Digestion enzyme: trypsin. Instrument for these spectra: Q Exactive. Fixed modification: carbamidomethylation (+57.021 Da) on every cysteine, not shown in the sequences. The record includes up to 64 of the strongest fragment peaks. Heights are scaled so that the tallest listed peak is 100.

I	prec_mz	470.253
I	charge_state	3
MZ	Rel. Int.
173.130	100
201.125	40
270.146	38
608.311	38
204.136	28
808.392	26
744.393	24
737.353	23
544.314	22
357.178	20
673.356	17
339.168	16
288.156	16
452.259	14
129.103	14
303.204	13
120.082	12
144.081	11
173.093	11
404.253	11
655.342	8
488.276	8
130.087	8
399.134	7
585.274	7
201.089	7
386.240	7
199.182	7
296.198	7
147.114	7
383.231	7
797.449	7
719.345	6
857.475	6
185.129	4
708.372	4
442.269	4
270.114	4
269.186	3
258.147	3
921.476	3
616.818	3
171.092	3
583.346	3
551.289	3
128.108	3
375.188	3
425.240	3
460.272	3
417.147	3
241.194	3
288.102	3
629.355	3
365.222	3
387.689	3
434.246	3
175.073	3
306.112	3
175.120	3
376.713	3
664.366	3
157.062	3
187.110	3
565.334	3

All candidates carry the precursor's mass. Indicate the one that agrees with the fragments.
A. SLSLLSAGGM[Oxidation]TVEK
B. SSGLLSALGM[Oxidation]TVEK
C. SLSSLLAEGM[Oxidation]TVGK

Best fit: C
Matches (b and y ions) = 5 for A, 2 for B and 13 for C.

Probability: 0.99
Labelled peaks: 147.114 (y1) | 204.136 (y2) | 303.204 (y3) | 404.253 (y4) | 551.289 (y5) | 608.311 (y6) | 737.353 (y7) | 808.392 (y8) | 921.476 (y9) | 201.125 (b2) | 288.156 (b3) | 375.188 (b4) | 488.276 (b5) | 129.103 (y1-H2O) | 130.087 (y1-NH3) | 187.110 (y2-NH3) | 386.240 (y4-H2O) | 544.314 (y6-CH4SO) | 673.356 (y7-CH4SO) | 719.345 (y7-H2O) | 744.393 (y8-CH4SO) | 857.475 (y9-CH4SO) | 270.146 (b3-H2O) | 357.178 (b4-H2O) | 583.346 (b6-H2O) | 173.130 (a2) | 157.062 (int SS-H2O) | 173.093 (int AE-CO) | 175.073 (int SS) | 185.129 (int LA) | 201.089 (int AE) | 258.147 (int TVG) | 288.102 (int GM[Oxidation]T-H2O) | 306.112 (int GM[Oxidation]T)